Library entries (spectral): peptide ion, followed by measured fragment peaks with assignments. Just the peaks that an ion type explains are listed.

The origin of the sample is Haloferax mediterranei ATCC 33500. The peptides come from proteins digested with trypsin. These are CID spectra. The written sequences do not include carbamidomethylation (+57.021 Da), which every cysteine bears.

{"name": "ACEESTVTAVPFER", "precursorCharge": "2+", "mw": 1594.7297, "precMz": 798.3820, "ms2": [[548.275,100,"y4"],[819.442,78,"y7"],[647.345,38,"y5"],[759.291,36,"b7-18"],[175.119,36,"y1"],[1019.544,29,"y9"],[1048.455,28,"b10"],[678.224,24,"b6"],[361.111,21,"b3"],[660.216,20,"b6-18"],[232.072,20,"b2"]]}
Chance of being right: 0.90